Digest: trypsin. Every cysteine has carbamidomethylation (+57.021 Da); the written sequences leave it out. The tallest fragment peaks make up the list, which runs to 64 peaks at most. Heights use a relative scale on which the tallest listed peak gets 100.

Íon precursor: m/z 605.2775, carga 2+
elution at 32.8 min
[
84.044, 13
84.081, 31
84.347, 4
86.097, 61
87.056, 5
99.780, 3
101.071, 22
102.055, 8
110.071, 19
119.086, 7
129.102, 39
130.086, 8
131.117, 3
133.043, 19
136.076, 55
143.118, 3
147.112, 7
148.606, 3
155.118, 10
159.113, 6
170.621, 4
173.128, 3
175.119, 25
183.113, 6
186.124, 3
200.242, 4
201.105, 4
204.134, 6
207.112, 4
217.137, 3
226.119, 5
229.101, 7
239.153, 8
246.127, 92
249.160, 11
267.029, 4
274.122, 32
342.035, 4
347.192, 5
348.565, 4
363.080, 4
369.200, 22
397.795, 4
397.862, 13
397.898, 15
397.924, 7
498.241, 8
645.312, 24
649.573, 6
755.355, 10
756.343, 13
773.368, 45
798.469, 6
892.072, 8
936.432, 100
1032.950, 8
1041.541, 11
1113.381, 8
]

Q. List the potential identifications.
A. CLYQFEGHR
Match probability: 99%
Next best: none found

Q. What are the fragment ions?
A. 175.12 = y1, 369.20 = y3, 498.24 = y4, 645.31 = y5, 773.37 = y6, 936.43 = y7, 274.12 = b2, 755.36 = y6-18, 756.34 = y6-17, 133.04 = a1, 246.13 = a2, 84.04 = Imm-E-18, 86.10 = Imm-L/I, 101.07 = Imm-Q, 102.06 = Imm-E, 110.07 = Imm-H, 136.08 = Imm-Y